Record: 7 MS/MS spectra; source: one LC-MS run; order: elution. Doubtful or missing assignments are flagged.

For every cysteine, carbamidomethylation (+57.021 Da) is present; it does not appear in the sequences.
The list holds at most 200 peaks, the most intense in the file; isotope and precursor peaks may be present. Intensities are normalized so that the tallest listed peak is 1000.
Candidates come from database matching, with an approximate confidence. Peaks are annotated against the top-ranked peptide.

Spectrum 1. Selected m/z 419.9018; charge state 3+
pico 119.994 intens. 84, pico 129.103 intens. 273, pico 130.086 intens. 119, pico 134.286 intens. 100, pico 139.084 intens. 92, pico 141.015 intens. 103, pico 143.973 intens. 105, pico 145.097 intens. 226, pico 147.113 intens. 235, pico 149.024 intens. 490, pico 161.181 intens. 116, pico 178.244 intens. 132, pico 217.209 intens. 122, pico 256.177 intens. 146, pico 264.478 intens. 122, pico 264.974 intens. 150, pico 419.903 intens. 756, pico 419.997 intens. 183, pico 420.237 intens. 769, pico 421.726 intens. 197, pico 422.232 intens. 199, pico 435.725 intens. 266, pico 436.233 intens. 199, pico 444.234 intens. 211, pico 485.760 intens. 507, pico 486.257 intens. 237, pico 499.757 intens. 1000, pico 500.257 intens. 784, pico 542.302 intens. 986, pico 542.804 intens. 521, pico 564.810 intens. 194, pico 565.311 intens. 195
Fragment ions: 542.302 is b10++, 542.804 is b10++ 13C, 485.760 is b9++, 129.103 is b2++, 435.725 is y8-NH3++, 486.257 is b9++ 13C, 565.311 is y10++
Best candidate: KKNQGEVGEIR (tentative)

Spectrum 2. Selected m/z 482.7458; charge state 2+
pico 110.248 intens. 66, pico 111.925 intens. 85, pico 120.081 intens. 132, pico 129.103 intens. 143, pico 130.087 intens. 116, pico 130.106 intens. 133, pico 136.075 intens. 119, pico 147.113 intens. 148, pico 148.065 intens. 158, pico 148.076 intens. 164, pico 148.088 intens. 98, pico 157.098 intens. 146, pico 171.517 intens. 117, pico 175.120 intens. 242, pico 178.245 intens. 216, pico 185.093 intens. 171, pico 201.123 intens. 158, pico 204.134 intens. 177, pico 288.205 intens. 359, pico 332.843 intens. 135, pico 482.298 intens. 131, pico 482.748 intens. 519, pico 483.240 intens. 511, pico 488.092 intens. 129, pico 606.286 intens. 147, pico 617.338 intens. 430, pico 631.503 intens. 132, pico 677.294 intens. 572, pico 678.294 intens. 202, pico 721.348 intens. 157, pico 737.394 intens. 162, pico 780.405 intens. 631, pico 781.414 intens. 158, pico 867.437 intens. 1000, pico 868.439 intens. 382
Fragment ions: no assignments
Best candidate: unknown

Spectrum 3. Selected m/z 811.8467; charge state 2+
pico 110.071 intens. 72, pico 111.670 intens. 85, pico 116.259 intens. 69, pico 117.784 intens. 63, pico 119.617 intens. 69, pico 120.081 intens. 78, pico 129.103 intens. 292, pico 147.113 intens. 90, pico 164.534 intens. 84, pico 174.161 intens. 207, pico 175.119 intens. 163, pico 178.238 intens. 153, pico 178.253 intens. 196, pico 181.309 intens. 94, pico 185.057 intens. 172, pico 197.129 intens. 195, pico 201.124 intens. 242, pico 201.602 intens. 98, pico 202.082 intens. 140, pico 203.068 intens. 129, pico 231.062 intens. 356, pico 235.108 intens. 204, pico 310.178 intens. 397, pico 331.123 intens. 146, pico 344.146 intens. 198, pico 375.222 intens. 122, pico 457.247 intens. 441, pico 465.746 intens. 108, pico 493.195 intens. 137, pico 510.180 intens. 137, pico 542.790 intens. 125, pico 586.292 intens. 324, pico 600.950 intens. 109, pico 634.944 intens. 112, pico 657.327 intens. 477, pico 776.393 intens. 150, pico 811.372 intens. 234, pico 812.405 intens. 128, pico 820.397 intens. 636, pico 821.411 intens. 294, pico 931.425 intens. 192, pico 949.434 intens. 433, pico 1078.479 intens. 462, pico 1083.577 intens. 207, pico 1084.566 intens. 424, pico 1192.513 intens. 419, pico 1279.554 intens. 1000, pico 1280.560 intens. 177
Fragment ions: no assignments
Best candidate: unknown

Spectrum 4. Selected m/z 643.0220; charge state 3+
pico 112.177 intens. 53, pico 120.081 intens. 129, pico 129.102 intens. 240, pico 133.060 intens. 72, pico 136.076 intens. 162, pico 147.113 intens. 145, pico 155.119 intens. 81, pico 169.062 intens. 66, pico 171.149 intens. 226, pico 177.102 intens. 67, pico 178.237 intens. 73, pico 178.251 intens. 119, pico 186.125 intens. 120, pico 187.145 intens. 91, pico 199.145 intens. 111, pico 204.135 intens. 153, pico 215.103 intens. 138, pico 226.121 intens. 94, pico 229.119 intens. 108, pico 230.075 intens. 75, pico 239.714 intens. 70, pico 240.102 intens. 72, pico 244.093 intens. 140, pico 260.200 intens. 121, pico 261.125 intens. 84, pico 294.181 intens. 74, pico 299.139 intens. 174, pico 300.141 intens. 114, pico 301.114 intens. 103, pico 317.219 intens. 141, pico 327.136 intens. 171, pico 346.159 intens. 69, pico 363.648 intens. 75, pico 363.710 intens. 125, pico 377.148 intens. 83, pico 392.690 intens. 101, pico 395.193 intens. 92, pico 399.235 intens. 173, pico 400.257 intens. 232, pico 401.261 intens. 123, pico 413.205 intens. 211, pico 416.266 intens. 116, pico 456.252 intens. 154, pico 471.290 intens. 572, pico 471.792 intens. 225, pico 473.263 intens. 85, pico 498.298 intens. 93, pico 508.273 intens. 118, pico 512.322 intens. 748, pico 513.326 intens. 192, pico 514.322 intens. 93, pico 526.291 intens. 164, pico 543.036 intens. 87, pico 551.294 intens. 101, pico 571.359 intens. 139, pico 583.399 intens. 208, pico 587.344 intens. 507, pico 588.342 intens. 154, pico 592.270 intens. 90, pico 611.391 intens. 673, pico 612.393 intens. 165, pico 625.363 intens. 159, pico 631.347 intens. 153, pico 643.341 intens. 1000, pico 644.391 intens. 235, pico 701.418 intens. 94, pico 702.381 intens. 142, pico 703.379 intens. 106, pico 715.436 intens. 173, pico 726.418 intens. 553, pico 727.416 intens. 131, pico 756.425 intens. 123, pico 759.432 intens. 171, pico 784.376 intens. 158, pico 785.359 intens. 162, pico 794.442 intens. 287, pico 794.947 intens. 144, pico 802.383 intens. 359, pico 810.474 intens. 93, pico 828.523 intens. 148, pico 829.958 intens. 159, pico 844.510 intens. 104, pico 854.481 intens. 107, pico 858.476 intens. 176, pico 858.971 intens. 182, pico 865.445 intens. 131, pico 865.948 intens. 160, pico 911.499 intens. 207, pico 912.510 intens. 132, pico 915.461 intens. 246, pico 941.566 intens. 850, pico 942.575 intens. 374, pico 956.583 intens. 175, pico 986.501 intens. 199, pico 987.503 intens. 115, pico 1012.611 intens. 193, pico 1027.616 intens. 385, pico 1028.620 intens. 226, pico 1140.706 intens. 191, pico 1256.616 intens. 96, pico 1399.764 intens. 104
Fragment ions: no assignments
Best candidate: not identified
Seems to contain ions of: REILVDQGAADNFLAQLKPETLK, 4+, precursor 643.11. Ions: 147.113 is y1, 399.235 is b3, 512.322 is b4, 587.344 is y5, 611.391 is b5, 715.436 is y6, 726.418 is b6, 828.523 is y7, 911.499 is b8, 956.583 is y8, 1027.616 is y9, 1140.706 is y10

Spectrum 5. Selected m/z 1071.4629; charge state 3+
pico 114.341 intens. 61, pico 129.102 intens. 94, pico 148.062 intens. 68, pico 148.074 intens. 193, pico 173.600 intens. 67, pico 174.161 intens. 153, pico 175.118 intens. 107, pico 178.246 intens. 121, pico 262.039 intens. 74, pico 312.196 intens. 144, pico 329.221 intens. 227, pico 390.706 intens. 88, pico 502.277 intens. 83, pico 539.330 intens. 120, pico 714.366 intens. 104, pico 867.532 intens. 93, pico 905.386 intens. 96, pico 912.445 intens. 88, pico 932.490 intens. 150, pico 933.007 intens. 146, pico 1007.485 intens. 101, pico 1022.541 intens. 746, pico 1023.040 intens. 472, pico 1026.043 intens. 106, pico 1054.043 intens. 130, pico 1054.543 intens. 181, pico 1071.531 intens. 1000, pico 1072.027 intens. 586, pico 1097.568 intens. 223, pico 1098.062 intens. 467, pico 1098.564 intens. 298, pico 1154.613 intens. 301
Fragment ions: no assignments
Best candidate: no reliable match

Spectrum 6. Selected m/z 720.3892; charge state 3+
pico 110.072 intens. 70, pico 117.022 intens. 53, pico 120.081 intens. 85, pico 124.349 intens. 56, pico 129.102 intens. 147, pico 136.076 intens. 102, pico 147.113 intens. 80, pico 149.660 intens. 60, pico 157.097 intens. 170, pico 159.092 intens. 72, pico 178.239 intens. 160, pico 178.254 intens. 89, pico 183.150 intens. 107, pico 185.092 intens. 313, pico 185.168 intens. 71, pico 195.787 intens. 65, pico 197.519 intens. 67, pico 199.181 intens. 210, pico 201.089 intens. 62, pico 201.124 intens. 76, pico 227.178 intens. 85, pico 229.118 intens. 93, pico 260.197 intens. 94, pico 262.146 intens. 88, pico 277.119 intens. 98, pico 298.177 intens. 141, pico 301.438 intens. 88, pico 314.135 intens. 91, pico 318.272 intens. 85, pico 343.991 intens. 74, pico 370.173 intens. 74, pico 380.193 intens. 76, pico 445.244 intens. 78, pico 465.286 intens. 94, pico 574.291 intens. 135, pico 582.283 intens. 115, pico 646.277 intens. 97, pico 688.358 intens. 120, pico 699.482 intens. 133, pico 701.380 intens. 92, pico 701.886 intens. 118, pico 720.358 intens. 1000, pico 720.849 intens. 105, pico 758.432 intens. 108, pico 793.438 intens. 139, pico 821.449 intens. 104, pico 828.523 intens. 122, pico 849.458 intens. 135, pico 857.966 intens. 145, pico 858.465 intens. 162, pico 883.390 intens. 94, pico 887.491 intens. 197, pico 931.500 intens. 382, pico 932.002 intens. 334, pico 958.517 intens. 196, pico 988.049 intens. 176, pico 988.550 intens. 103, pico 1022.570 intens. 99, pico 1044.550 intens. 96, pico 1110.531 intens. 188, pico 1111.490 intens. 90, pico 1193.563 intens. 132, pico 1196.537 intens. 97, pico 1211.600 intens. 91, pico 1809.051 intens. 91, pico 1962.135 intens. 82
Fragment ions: 931.500 is y17++, 932.002 is y17++ 13C, 185.092 is b2, 988.049 is y18++, 157.097 is a2, 858.465 is y16++ 13C, 129.102 is y1-H2O, 857.966 is y16++, 298.177 is b3, 793.438 is y15++, 574.291 is b5, 849.458 is y16-NH3++, 699.482 is y7, 828.523 is y8, 701.886 is y13++ 13C, 988.550 is y18++ 13C, 465.286 is y9++, 260.197 is y2, 701.380 is y13++, 120.081 is F immonium, 147.113 is y1, 445.244 is b4
Best candidate: SPLFEAIDKNDTEAALALLK (firm)
Backbone bonds with an ion: 10 of 19
Protein match: Dauer abnormal formation protein 25 (daf-25, Q9N3Q8)
Species: Caenorhabditis elegans

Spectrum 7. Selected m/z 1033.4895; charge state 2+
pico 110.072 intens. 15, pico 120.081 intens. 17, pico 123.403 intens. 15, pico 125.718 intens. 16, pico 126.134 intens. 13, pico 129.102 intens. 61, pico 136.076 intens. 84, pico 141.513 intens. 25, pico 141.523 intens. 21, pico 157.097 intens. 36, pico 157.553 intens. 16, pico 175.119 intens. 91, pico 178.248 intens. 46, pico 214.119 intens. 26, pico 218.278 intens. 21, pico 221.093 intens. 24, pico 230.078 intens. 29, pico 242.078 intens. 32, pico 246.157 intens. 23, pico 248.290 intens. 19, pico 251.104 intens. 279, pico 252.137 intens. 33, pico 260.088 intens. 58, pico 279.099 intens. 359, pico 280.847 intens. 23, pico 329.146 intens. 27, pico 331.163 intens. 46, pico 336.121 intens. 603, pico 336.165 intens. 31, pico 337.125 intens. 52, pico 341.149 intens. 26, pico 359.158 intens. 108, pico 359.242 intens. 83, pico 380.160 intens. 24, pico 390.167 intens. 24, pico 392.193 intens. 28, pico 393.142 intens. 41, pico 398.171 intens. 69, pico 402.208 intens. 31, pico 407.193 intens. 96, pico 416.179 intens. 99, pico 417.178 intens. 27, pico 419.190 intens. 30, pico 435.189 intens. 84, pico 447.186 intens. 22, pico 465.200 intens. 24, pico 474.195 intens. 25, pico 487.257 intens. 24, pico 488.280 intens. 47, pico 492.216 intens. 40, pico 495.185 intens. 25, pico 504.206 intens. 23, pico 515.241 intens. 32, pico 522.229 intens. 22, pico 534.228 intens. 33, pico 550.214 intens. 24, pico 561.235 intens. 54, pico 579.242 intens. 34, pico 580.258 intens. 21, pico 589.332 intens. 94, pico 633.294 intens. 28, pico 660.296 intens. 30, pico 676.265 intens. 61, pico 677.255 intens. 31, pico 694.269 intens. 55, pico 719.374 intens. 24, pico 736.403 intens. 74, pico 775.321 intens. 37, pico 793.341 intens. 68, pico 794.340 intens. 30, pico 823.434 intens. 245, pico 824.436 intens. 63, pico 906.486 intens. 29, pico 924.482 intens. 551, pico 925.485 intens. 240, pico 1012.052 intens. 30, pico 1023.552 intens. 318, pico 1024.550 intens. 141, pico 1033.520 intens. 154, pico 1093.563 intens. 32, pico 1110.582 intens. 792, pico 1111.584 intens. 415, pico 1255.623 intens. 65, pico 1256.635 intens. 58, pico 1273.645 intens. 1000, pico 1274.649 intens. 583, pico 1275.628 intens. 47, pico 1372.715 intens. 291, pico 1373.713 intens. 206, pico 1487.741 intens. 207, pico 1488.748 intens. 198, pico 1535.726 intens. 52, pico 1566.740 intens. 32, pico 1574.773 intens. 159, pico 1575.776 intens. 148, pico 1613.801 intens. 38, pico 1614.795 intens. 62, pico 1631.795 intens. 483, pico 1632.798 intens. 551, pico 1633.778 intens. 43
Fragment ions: no assignments
Best candidate: none found

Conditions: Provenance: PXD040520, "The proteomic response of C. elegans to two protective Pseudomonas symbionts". Derived from Caenorhabditis elegans. The sample: material: whole body; genotype: wild type; treatment: Escherichia coli OP50 (control); time: 12 h post L4 (young adult); medium: peptone-free medium plates. Proteolysis: trypsin. Spectra were acquired by HCD fragmentation; the instrument was Orbitrap Fusion Lumos.